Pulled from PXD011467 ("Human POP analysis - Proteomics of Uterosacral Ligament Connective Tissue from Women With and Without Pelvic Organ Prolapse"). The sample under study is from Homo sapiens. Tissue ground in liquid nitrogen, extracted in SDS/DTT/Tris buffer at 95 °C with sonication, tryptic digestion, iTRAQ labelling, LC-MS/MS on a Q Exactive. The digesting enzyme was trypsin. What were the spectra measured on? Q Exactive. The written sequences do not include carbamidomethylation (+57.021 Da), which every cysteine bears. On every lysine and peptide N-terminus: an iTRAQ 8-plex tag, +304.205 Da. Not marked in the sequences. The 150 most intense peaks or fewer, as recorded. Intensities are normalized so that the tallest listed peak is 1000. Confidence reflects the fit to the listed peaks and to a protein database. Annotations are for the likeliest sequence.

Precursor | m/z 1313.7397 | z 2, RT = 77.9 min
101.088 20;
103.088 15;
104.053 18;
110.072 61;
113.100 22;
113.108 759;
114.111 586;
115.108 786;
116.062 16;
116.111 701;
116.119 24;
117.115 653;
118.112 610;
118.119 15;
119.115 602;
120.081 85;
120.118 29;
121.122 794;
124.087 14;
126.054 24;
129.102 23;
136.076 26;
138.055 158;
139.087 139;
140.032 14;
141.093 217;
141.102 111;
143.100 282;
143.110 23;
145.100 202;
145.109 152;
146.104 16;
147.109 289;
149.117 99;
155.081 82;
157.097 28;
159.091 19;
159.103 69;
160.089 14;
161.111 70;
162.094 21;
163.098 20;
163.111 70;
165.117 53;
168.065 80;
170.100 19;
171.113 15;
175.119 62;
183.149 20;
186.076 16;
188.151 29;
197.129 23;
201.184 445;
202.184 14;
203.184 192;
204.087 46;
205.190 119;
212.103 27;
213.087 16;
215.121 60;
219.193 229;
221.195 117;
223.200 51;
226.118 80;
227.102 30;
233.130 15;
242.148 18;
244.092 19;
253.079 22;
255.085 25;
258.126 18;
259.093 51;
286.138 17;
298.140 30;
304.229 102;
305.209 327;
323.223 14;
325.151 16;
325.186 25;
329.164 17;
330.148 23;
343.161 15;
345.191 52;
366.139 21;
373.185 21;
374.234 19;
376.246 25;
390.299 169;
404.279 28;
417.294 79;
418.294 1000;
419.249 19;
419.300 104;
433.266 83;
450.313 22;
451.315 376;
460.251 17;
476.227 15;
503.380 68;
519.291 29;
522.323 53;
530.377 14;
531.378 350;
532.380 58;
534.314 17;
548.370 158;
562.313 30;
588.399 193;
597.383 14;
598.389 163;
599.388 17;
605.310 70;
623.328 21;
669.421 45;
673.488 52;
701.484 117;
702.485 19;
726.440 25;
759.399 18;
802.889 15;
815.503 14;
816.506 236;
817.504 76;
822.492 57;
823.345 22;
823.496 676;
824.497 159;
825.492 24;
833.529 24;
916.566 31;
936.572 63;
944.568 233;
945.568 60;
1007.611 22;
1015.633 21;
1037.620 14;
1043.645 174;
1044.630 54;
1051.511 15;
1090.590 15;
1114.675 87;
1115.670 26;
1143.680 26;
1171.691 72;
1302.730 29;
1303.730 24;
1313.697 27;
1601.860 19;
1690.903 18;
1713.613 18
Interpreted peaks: 104.053 -> imm. M; 113.108 -> tag reporter; 114.111 -> tag reporter; 115.108 -> tag reporter; 116.111 -> tag reporter; 116.119 -> tag reporter; 117.115 -> tag reporter; 118.112 -> tag reporter; 118.119 -> tag reporter; 119.115 -> tag reporter; 120.118 -> tag reporter; 121.122 -> tag reporter; 155.081 -> PG internal; 171.113 -> IG internal; 226.118 -> PGA internal; 244.092 -> DQ internal; 286.138 -> GLD internal; 305.209 -> cleaved tag; 343.161 -> DQV internal; 373.185 -> PGAF internal; 390.299 -> a1; 418.294 -> b1; 419.300 -> b1 isotope; 451.315 -> y1; 503.380 -> a2; 531.378 -> b2; 532.380 -> b2 isotope; 588.399 -> b3; 598.389 -> y2; 599.388 -> y2 isotope; 669.421 -> y3; 673.488 -> a4; 701.484 -> b4; 702.485 -> b4 isotope; 726.440 -> y4; 816.506 -> b5; 817.504 -> b5 isotope; 823.496 -> y5; 824.497 -> y5 isotope; 916.566 -> a6; 936.572 -> y6; 944.568 -> b6; 945.568 -> b6 isotope; 1007.611 -> y7; 1043.645 -> b7; 1114.675 -> b8; 1115.670 -> b8 isotope; 1171.691 -> b9; 1302.730 -> b10; 1303.730 -> b10 isotope; 1601.860 -> b13-H2O; 1690.903 -> b14
Best hit: IIGLDQVAGMSETALPGAFK (99%)
PTMs: only the fixed ones
Calculated mass: 2625.4661 Da
Matched intensity: 67%
Backbone bonds with an ion: 17 of 19
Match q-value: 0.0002
Protein match: Myosin-9 (MYH9, P35579)
Residues: 618-637